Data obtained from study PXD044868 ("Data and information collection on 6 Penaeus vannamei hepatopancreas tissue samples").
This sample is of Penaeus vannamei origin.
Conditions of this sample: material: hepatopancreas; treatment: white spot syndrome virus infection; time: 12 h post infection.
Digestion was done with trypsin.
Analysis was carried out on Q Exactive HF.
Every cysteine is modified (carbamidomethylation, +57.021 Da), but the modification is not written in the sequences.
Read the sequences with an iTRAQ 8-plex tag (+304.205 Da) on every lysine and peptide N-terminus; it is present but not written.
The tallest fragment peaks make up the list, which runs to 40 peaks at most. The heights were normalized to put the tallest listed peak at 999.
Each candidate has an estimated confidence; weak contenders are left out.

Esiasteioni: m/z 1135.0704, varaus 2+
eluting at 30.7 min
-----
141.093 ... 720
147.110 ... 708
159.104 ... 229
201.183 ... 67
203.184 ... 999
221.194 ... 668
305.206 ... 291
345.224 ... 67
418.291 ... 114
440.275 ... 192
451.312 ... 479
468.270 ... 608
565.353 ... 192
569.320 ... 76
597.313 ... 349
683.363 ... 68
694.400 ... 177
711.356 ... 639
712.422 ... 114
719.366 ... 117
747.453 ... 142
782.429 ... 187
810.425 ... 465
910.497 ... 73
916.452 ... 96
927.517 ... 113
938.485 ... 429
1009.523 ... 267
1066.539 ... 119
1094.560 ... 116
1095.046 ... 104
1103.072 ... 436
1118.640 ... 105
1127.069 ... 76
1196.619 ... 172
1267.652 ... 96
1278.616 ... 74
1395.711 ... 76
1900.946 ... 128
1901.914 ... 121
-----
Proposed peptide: YENVQAGM(ox)ESQFNK (0.99)
PTMs: oxidation on M8
Chemical formula: C84[13C]14H153N25[15N]2O32S
Calculated monoisotopic mass: 2268.1306 Da
Precursor error: -1.9 ppm
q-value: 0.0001
Termini: one end was not made by the enzyme
Order taken from the database: M8-E9, S10-Q11
Annotation: 451.31 -> y1; 565.35 -> y2; 712.42 -> y3; 927.52 -> y5; 468.27 -> b1; 597.31 -> b2; 711.36 -> b3; 810.43 -> b4; 938.49 -> b5; 1009.52 -> b6; 1066.54 -> b7; 910.50 -> y5-NH3; 1196.62 -> y8-CH4SO; 1267.65 -> y9-CH4SO; 1395.71 -> y10-CH4SO; 1278.62 -> b9-CH4SO; 440.28 -> a1; 569.32 -> a2; 683.36 -> a3; 782.43 -> a4; 1103.07 -> precursor-CH4SO^2